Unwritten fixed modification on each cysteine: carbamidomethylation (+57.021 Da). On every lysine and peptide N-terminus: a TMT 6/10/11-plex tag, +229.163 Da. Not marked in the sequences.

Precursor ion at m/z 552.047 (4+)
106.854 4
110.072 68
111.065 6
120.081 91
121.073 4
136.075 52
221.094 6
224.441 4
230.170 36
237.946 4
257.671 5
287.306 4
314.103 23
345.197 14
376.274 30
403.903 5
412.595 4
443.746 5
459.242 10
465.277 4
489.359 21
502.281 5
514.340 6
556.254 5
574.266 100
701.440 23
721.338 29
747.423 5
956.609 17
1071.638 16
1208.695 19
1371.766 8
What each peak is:
y1 +K: 376.274
y2 +L: 489.359
y4 +PD: 701.440
y6 +RV: 956.609
y7 +D: 1071.638
y8 +H: 1208.695
y9 +Y: 1371.766
b1 +D: 345.197
b2 +N: 459.242
b3 +D: 574.266
b4 +F: 721.338
b3-H2O: 556.254
Imm-H: 110.072
Imm-F: 120.081
Imm-Y: 136.075
cleaved tag: 230.170
Assignment: DNDFIYHDRVPDLK
Chance of being right: 0.99
Share of listed intensity explained: 85%
Bonds covered: 11 of 13

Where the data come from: The biological material was derived from Homo sapiens. The sample: material: secretome (cell culture supernatant). Proteins were proteolysed with trypsin. Mass spectrometer used: Q Exactive.